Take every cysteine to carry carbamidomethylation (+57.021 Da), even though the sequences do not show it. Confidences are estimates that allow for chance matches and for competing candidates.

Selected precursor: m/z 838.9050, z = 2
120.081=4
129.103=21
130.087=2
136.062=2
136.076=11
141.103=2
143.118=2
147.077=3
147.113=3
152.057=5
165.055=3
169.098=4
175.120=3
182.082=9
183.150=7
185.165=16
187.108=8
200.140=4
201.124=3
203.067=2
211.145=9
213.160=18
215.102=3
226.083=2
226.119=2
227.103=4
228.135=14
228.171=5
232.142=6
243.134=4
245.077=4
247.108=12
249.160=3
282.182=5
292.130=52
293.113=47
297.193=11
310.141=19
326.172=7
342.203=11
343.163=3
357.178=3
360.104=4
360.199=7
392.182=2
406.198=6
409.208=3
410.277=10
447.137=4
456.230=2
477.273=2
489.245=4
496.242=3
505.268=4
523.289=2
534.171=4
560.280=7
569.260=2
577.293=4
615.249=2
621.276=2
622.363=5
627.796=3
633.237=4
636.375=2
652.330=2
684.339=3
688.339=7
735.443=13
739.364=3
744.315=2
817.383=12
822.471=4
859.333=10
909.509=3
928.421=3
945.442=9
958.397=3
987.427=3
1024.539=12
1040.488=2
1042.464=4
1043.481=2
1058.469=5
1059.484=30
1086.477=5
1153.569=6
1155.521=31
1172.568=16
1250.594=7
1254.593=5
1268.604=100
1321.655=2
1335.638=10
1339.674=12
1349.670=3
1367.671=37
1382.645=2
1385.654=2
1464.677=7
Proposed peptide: VLEYFSAFSHSFSR
Est. probability: 0.25
Not ruled out: VLEFYSAFSHSFSR (confidence 0.15)
These differ by one swap of neighbours.
Fragment matches, taking the likeliest candidate:
mz,ion
120.081,imm. F
136.076,imm. Y
175.120,y1
185.165,a2
213.160,b2
342.203,b3
406.198,internal LEY
477.273,a4
496.242,y4
505.268,b4
652.330,b5
739.364,b6
1155.521,y10-NH3
1172.568,y10
1250.594,b11-H2O
1268.604,b11
1335.638,y11
1464.677,y12

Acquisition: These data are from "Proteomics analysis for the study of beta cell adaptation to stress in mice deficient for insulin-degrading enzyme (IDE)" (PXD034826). This one is from Mus musculus. The digestion used trypsin. Recorded on timsTOF. Peaks come from MaxQuant's processed lists, in which most multiply charged fragments are given as 1+.